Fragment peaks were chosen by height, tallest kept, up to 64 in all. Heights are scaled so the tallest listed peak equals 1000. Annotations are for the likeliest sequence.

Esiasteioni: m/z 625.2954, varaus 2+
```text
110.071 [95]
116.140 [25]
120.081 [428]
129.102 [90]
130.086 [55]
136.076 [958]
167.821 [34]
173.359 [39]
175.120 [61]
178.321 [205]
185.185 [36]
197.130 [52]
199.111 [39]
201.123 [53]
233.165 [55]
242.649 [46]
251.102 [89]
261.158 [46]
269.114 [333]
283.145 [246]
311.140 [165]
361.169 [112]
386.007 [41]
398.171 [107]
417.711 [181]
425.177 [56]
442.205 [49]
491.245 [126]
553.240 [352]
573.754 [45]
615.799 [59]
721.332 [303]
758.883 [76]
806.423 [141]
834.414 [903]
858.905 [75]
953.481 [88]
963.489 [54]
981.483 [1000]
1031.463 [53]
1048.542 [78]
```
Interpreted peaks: 269.114 y2 +YS, 425.177 b4, 553.240 b5 +Q, 721.332 b7 +PA, 361.169 b7++, 834.414 b8 +I, 417.711 b8++, 981.483 b9 +F, 491.245 b9++, 251.102 y2-H2O, 398.171 y3-H2O, 806.423 a8, 283.145 int FY-CO, 311.140 int FY, 110.071 Imm-H, 120.081 Imm-F, 136.076 Imm-Y
Best match: SAHEQPAIFYS (0.99)
Modified residues: none | Elemental formula: C57H80N14O18 | Theoretical neutral mass: 1248.5775 Da | Error: -1.0 ppm | Share of listed intensity explained: 79% | Precursor neutral mass: 1248.576 Da | Termini: one end was not made by the enzyme | Residues the ladder does not order: S1-E4, P6-A7, Y10-S11

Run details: The study's record names Yarrowia lipolytica and Rhodotorula toruloides. The sample: strain: IFO0880; material: cells; method: label-free data-dependent acquisition, Orbitrap Fusion Lumos. Peptides were produced with trypsin as the protease. Tandem mass spectra were obtained by HCD.